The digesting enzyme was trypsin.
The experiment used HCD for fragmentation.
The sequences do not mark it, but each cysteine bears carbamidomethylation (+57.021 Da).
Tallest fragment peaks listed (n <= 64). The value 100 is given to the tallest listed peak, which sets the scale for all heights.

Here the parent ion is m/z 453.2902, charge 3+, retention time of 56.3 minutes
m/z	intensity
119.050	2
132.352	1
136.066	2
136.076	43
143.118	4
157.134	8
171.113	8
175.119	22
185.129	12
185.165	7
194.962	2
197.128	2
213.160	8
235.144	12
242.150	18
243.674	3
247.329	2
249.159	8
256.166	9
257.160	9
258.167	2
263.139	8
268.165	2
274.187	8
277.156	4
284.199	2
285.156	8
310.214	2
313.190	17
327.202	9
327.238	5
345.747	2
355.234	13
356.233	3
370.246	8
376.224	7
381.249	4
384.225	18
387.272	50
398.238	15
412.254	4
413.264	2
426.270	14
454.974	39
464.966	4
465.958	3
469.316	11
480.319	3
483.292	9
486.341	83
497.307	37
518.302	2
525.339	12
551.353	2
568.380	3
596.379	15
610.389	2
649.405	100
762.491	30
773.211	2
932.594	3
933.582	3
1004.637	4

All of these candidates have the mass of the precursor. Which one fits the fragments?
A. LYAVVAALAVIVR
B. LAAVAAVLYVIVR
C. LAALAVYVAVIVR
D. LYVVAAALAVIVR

B (LAAVAAVLYVIVR).

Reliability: 99%
Explained peaks:
136.08 imm(Y)
143.12 AV-CO internal
157.13 a2
171.11 AV internal
175.12 y1
185.13 b2
185.17 VL-CO internal
213.16 VL internal
235.14 YV-CO internal
242.15 AAV internal
243.67 y4^2+
249.16 LY-CO internal
256.17 b3
257.16 y2-NH3
263.14 YV internal
274.19 y2
277.16 LY internal
284.20 AVL internal
313.19 AAVA internal
327.24 a4
355.23 b4
370.25 y3-NH3
376.22 VLY internal
387.27 y3
426.27 b5
469.32 y4-NH3
486.34 y4
497.31 b6
568.38 a7
596.38 b7
649.41 y5
762.49 y6
932.59 y8